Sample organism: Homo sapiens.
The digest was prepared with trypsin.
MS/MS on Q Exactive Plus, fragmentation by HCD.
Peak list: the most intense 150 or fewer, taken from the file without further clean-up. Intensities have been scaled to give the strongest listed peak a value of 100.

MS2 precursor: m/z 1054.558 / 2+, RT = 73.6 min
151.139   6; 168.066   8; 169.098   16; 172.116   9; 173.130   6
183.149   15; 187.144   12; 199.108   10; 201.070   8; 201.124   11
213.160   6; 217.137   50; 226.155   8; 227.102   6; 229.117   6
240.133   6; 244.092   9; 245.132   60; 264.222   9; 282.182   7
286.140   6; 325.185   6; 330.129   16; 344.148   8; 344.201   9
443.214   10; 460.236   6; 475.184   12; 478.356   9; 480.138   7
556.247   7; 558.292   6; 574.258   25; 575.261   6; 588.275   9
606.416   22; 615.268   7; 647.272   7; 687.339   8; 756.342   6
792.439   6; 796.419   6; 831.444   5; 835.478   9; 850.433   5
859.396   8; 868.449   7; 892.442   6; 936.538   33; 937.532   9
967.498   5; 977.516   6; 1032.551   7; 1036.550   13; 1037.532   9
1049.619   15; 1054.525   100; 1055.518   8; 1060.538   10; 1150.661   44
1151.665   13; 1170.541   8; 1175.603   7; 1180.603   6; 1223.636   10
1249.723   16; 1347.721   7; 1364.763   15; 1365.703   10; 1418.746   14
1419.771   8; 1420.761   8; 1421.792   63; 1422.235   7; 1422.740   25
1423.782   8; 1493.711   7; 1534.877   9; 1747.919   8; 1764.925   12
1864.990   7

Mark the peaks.
151.139 y1; 173.130 VT-CO internal; 201.124 VT internal; 213.160 LV internal; 217.137 a2; 229.117 DI internal; 244.092 DGA internal; 245.132 b2; 264.222 y2; 286.140 DIG internal; 330.129 VDD internal; 344.148 DDI internal; 344.201 b3; 443.214 LVDD internal; 478.356 y4; 556.247 b5-H2O; 574.258 b5; 575.261 b5 M+1; 606.416 y6; 687.339 b6; 835.478 y8; 859.396 b8; 936.538 y9; 1049.619 y10; 1150.661 y11; 1151.665 y11 M+1; 1249.723 y12; 1347.721 y13-NH3; 1364.763 y13; 1421.792 y14; 1534.877 y15; 1747.919 y17-NH3; 1764.925 y17

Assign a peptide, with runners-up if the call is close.
  MLVDDIGDVTITNDGATILK[Label:2H(4)] [0.99]

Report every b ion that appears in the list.
b2, b3, b5, b6 and b8.

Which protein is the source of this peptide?
T-complex protein 1 subunit alpha (TCP1, P17987), residues 44 to 63.